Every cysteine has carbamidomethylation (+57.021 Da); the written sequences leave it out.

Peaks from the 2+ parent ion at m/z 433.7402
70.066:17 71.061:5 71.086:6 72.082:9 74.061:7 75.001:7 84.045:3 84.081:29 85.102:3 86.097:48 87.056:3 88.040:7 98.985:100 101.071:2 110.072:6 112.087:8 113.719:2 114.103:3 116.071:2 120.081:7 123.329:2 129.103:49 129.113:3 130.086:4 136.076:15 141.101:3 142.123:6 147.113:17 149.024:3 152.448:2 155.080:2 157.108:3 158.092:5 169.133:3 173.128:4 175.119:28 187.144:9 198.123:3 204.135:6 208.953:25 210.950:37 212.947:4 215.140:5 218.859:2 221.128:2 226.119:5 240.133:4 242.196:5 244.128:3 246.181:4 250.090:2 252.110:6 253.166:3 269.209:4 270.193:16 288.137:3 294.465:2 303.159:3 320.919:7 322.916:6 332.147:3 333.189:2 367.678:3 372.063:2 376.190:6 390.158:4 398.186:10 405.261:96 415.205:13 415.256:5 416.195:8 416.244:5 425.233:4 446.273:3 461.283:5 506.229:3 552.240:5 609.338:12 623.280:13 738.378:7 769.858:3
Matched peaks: y1 +R (175.119), y3 +AS (333.189), y4 +I (446.273), y5 +Y (609.338), y6 +E (738.378), y1-18 (157.108), y1-17 (158.092), b2-18 (240.133), imm(E-18) (84.045), imm(K-17) (84.081), imm(L/I) (86.097), imm(R-17) (112.087), imm(R) (129.113), imm(Y) (136.076)
Assignment: KEYIASR, 98%
Modifications: none
Monoisotopic mass: 865.4658 Da
Precursor error: +0.1 ppm
Explained intensity: 21%
Protein match: Protein SNQ2 (SNQ2, P32568)
Protein's organism: Saccharomyces cerevisiae
Residues the ladder does not order: A5-S6

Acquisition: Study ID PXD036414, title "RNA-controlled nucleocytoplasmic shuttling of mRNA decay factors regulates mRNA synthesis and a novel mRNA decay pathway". Organism(s): Saccharomyces cerevisiae. Experimental condition: treatment: anti-FLAG pull-down (bait Xrn1-FLAG); extract: SDS-PAGE in-gel tryptic digest. The enzyme used for digestion was trypsin. Fragment spectra were generated by HCD and measured on Q Exactive.